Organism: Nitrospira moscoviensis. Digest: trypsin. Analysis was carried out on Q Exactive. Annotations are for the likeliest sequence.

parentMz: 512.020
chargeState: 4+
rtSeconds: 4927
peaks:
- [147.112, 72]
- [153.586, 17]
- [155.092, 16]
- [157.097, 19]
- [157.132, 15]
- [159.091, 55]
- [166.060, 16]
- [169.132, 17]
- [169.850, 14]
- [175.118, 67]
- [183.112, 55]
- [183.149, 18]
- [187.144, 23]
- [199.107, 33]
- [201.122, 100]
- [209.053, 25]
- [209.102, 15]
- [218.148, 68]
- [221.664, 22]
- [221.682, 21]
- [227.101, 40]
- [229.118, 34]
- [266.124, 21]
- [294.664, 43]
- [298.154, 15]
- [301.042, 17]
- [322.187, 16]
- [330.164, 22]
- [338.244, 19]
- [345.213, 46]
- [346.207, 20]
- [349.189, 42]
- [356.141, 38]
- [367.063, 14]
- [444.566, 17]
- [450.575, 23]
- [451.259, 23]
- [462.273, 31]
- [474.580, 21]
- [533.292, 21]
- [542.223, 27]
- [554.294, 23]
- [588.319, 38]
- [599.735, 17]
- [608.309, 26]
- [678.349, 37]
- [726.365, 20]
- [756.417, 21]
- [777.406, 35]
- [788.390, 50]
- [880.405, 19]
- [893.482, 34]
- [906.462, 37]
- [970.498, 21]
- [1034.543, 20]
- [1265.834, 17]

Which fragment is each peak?
y1 147.112
immonium W 159.091
a2 201.122
y2 218.148
b2 229.118
int EVT 330.164
y3 349.189
int PEE 356.141
y4 462.273
int PEEW 542.223
y6 678.349
b12-NH3^2 726.365
y7 777.406
y13^2 788.390
y8 906.462
y9 1034.543

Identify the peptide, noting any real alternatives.
LDLKPEEWKEVTDLMAK
Estimated probability: 99%

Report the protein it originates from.
Uncharacterized protein (NITMOv2_0040, A0A0K2G6L0), residues 54 to 70.